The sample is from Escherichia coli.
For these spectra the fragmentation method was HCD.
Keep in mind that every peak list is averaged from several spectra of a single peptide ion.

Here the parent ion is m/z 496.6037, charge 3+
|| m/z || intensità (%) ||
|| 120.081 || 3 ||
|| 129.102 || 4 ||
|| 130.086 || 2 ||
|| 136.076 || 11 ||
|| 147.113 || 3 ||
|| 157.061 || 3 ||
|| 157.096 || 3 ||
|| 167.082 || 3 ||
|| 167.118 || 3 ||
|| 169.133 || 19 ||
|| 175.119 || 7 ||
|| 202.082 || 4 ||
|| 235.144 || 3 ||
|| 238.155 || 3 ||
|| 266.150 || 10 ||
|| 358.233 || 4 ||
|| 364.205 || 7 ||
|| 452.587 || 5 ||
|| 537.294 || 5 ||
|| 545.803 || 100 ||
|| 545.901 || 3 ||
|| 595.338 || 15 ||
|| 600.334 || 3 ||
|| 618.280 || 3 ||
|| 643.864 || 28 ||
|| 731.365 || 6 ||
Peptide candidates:
1. GGSPVPYDRILASR (90%)
Modifications: none; Formula: C65H106N20O20; Share of listed intensity explained: 67%; Backbone bonds with an ion: 5 of 13; Protein's organism: Escherichia coli; Residues the ladder does not order: G1-S3, P6-D8, R9-S13
Annotation: imm(Y) (136.076) | y1 (175.119) | b3 (202.082) | y6(2+) (358.233) | y9-17(2+) (537.294) | y9(2+) (545.803) | y10(2+) (595.338) | y11(2+) (643.864)